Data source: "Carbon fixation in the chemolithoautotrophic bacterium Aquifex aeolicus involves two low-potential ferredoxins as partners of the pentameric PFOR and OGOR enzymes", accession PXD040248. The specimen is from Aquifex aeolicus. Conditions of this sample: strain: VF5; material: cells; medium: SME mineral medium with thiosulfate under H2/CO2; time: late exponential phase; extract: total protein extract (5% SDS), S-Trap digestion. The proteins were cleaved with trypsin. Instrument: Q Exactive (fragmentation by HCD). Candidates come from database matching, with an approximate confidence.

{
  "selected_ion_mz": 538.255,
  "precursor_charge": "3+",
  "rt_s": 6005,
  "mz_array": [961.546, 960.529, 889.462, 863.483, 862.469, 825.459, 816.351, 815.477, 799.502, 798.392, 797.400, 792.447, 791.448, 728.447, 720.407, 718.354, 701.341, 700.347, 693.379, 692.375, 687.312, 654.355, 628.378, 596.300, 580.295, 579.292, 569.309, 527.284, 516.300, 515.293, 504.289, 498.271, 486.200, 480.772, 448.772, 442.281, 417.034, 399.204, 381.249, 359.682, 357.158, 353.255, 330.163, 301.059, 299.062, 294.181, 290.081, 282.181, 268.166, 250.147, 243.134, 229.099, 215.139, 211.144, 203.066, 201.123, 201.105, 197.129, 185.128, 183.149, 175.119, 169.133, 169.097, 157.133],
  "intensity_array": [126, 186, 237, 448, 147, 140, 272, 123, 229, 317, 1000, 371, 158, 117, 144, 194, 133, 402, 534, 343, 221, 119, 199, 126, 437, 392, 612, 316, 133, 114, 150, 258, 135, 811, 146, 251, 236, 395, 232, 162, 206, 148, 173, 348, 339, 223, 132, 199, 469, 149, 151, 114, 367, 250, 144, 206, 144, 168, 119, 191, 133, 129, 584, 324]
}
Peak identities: y7 = 797.400 | y5 = 569.309 | y6 = 700.347 | y7++ = 399.204 | b5 = 527.284 | b7 = 816.351 | y4 = 498.271 | y2 = 294.181 | b6 = 687.312 | int(PVC[Carbamidomethyl]) = 357.158 | b2 = 203.066 | int(PVC[Carbamidomethyl]E) = 486.200
Possible peptides:
- SDKPVC[Carbamidomethyl]EPMAGFFK (99%)
Share of listed intensity explained: 25% | Species: Aquifex aeolicus | Observed mass: 1611.743 Da | Order not fixed by the main ion series: S1-D2, K3-V5, G11-F12, F13-K14
Another precursor seems to contribute: IPAVLGVM[Oxidation]TR, 2+, precursor 536.81. Ions: y1 = 175.119 | b2 = 211.144 | b3 = 282.181 | b4 = 381.249 | y5 = 579.292 | y6 = 692.375 | y7 = 791.448